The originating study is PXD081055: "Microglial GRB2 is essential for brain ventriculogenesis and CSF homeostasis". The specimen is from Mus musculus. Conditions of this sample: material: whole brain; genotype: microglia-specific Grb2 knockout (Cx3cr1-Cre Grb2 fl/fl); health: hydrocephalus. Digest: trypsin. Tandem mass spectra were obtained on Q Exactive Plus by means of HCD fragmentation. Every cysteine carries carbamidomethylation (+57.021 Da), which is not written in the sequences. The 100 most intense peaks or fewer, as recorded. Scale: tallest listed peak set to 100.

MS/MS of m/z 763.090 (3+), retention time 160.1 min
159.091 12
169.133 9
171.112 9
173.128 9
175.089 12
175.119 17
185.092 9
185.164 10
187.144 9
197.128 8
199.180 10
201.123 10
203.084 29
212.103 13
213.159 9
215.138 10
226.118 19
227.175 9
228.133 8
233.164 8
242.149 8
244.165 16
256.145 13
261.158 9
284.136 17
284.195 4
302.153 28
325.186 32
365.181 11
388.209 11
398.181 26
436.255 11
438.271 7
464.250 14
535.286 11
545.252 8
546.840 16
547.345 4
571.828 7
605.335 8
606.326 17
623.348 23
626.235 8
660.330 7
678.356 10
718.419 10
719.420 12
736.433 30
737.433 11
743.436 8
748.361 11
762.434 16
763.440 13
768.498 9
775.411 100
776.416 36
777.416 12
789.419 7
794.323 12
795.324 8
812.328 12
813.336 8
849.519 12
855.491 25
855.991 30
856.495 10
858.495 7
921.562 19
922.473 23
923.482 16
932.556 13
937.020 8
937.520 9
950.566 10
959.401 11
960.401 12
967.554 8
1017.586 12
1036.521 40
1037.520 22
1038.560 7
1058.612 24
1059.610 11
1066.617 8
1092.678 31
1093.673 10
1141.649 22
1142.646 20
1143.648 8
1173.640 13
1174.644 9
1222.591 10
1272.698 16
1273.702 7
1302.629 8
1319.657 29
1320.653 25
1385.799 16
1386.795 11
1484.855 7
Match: MAVLYPQVIVDHPFLYLIR
Certainty: near certain
Modified residues: none | Formula: C111H171N25O25S | Share of listed intensity explained: 21% | Bond coverage: 11 of 18 | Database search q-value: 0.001 | Taxon: Mus musculus | Precursor neutral mass: 2286.248 Da | Stretches of unproven order: M1-A2, P6-Q7, P13-I18
Fragment ions:
* 175.089 = a2
* 175.119 = y1
* 203.084 = b2
* 302.153 = b3
* 855.491 = y14++
* 855.991 = y14++ isotope
* 856.495 = y14++ 2nd isotope
* 921.562 = y7
* 937.020 = y15++
* 937.520 = y15++ isotope
* 1058.612 = y8
* 1059.610 = y8 isotope
* 1173.640 = y9
* 1174.644 = y9 isotope
* 1272.698 = y10
* 1273.702 = y10 isotope
* 1385.799 = y11
* 1386.795 = y11 isotope
* 1484.855 = y12